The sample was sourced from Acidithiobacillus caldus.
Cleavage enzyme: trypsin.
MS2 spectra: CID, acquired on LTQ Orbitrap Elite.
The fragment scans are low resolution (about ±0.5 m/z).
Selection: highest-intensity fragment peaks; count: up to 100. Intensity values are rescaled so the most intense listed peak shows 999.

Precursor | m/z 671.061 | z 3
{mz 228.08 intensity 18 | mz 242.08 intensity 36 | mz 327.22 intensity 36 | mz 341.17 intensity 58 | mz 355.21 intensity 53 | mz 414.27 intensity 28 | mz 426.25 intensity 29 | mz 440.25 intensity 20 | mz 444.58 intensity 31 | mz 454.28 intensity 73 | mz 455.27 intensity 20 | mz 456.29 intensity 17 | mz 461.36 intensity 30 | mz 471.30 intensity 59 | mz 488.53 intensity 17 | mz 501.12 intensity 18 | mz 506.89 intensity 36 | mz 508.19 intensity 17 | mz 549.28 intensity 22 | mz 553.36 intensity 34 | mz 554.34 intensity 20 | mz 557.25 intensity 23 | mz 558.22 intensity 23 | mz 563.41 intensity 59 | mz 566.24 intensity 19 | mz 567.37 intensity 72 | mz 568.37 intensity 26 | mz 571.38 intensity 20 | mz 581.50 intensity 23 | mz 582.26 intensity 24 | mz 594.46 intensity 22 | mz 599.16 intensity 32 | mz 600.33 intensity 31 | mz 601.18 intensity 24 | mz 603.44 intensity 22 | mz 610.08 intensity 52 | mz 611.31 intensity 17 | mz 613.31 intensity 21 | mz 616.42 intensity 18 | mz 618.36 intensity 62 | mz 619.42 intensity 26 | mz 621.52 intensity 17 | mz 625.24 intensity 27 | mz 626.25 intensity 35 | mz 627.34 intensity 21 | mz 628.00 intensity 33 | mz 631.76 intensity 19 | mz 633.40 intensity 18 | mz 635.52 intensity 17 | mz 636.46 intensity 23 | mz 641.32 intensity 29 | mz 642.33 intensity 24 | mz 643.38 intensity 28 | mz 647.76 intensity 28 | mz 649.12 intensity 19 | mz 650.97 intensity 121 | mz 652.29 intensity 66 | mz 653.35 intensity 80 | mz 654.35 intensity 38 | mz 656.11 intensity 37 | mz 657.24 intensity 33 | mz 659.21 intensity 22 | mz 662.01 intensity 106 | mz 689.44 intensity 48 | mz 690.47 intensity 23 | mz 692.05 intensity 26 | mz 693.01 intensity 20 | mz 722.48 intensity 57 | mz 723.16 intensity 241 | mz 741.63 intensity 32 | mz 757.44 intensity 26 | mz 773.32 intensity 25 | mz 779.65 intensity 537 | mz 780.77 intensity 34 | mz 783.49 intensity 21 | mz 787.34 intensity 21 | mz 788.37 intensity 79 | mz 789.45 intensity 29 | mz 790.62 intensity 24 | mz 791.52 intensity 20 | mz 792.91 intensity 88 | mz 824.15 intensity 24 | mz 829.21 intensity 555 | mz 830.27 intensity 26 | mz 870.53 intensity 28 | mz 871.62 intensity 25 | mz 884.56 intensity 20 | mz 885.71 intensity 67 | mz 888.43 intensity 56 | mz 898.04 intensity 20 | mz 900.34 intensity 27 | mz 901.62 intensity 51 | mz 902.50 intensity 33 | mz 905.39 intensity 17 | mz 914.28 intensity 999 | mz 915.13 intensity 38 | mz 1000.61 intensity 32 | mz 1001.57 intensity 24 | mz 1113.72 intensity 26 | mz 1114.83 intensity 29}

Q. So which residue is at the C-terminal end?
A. R (arginine).

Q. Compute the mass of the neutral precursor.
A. 2010.161 Da = 3 × (m/z − 1.00728).

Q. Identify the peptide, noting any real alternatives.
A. AIGLVLPELEGKLDGFAIR
Chance of being right: 99%
Other possibilities: none

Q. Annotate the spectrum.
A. 914.28 is y17^2, 829.21 is y15^2, 779.65 is y14^2, 723.16 is y13^2, 454.28 is b5, 567.37 is b6, 563.41 is y5, 355.21 is b4, 242.08 is b3, 568.37 is b6+i, 455.27 is b5+i

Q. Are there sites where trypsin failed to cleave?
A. 1 (after K12).

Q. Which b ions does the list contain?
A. b3, b4, b5 and b6.

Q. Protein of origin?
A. Type I glyceraldehyde-3-phosphate dehydrogenase (BAE27_14765, A0A1E7YJ75), residues 219 to 237; the same sequence is also encoded elsewhere (other genes: 1).